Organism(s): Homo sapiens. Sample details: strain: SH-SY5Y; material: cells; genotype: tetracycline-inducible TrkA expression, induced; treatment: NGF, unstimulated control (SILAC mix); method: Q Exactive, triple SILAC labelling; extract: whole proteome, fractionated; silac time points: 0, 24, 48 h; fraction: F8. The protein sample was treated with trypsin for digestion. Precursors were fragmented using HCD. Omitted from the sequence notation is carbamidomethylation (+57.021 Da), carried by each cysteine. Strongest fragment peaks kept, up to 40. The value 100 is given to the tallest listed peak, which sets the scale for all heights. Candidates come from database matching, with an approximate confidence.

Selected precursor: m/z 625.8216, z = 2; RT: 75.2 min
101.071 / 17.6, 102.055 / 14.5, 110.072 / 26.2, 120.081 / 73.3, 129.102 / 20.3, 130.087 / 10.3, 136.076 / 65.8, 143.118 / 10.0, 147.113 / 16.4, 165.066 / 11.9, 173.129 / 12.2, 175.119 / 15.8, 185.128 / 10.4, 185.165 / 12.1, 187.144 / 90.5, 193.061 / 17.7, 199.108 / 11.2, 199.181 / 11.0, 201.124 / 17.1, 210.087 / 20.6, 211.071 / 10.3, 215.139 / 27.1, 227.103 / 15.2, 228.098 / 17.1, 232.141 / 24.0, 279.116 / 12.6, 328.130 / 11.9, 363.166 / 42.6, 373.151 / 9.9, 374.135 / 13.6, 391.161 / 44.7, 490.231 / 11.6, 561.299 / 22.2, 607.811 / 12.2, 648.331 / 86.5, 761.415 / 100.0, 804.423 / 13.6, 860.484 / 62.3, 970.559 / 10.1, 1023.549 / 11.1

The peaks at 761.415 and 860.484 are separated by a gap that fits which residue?
It works out to 99.069, which fits valine (V) (residue mass 99.068).

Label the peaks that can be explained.
101.07 Q immonium
102.06 E immonium
136.08 Y immonium
173.13 internal LS-CO
175.12 y1
201.12 internal LS
210.09 b2-H2O
211.07 b2-NH3
228.10 b2
232.14 y2
363.17 a3
373.15 b3-H2O
374.14 b3-NH3
391.16 b3
490.23 b4
561.30 y5
648.33 y6
761.42 y7
860.48 y8
1023.55 y9

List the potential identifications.
[Acetyl]-QGYVLSSIEGR
Probability correct: 99%

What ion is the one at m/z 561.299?
At m/z 561.299 the ion is y5, which denotes the last 5 residues (SIEGR), charge 1+.

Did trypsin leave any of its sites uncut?
No missed sites.